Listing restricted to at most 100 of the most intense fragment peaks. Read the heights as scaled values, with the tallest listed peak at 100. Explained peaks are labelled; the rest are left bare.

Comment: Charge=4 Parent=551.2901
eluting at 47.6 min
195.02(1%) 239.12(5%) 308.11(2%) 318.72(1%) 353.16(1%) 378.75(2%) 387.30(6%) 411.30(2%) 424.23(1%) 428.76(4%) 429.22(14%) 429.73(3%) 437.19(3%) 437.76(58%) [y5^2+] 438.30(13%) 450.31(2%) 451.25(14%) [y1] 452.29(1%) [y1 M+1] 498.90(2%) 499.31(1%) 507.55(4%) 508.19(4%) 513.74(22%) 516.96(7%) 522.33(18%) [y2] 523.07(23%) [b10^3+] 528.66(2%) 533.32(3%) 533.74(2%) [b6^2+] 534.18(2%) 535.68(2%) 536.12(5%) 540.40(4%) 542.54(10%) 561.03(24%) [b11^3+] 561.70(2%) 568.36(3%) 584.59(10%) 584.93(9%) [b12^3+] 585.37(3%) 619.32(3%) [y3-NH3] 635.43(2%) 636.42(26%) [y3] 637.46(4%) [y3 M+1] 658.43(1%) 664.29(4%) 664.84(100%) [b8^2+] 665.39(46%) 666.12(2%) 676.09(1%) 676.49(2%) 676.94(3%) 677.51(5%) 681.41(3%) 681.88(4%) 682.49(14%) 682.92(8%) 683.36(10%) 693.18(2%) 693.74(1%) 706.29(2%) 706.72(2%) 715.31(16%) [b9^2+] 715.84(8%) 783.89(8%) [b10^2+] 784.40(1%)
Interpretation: (+304.21)-GRPQYC(+57.02)FDTHNAK(+304.21) [very strong]
Mass error: +0.7 ppm; Bonds covered: 6 of 12; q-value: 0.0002; Protein's organism: Streptomyces formicae; Measured neutral mass: 2201.131 Da; Order taken from the database: G1-C6, F7-D8

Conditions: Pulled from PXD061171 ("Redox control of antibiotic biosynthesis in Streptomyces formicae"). The specimen is from Streptomyces formicae. Sample details: material: whole-cell biomass; medium: SFM agar; time: 5 days growth. Digestion enzyme: trypsin. Mass spectrometer: Orbitrap Eclipse. Fragmentation method: CID. Expect fragment mass errors of up to 0.5 m/z.